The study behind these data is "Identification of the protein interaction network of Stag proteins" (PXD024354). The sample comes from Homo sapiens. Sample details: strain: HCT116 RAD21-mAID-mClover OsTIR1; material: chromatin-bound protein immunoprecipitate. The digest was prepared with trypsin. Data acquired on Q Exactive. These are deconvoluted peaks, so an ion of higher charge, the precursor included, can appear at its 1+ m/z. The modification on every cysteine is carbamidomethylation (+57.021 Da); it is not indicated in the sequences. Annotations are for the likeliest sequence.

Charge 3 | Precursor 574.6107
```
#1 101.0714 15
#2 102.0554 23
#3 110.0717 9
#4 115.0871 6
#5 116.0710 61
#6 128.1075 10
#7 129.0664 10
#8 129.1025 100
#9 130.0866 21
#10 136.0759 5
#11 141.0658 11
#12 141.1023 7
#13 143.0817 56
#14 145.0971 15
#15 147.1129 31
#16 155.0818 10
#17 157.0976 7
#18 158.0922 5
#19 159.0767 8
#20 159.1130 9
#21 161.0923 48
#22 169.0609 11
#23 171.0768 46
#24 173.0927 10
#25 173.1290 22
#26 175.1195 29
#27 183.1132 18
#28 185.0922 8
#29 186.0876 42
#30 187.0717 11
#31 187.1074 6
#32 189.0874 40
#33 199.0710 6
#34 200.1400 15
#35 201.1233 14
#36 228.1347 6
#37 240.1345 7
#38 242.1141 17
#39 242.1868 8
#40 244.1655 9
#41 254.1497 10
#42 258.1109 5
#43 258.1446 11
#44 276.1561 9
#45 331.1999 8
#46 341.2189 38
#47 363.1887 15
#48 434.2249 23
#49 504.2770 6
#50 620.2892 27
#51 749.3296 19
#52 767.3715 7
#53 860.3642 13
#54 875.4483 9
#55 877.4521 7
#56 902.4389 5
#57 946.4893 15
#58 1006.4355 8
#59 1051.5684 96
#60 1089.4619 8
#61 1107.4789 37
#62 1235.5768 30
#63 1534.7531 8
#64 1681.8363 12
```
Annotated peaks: 147.1129 = y1 +K; 276.1561 = y2 +E; 363.1887 = y3 +S; 434.2249 = y4 +A; 620.2892 = y6 +GE; 749.3296 = y7 +E; 1006.4355 = y9 +EQ; 1107.4789 = y10 +T; 1235.5768 = y11 +K; 767.3715 = y14++ +ANI; 189.0874 = b2 +ST; 129.1025 = y1-H2O; 130.0866 = y1-NH3; 258.1446 = y2-H2O; 173.0927 = y3-H2O++; 860.3642 = y8-NH3; 1089.4619 = y10-H2O; 171.0768 = b2-H2O; 242.1141 = b3-H2O; 161.0923 = a2; 258.1109 = int(GEA); 101.0714 = imm(Q); 102.0554 = imm(E)
Putative IDs:
1) STANIKTEQEGEASEK: 0.99
Modifications: none
Elemental formula: C69H116N20O31
Calculated monoisotopic mass: 1720.8115 Da
Matched intensity: 46%
Bond coverage: 10 of 15
Observed mass: 1720.810 Da
Stretches of unproven order: S1-T2, A3-I5, E8-Q9, G11-E12